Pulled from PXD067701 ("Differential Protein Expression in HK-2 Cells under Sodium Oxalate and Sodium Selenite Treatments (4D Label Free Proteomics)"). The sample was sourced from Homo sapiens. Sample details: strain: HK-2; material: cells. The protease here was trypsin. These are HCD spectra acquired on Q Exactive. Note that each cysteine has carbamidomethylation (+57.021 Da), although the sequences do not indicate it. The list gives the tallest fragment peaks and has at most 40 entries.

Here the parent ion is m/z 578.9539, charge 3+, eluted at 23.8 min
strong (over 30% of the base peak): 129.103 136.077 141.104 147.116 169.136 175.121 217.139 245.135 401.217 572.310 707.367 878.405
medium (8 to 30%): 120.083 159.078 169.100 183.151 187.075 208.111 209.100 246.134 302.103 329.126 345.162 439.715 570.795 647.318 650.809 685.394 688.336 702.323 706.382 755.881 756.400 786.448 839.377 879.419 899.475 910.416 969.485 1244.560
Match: PACLAALQAHADDPER (0.90)
Modifications: only the fixed ones
Molecular formula: C72H115N23O25S
Mass error: +14.0 ppm
Matched intensity: 26%
Backbone bonds with an ion: 8 of 15
Source protein: Deoxyhypusine hydroxylase (DOHH, Q9BU89)
Protein positions: 252-267
Taxon: Homo sapiens
Residues whose order the peaks leave open: P1-A2, A5-Q8, A11-D13, P14-E15
Matched peaks: 175.12: y1 +R | 401.22: y3 +PE | 702.32: y6 +ADD | 839.38: y7 +H | 910.42: y8 +A | 647.32: y12²⁺ | 169.10: b2 +PA | 329.13: b3 +C | 141.10: a2 | 302.10: int. ADD | 345.16: int. ACL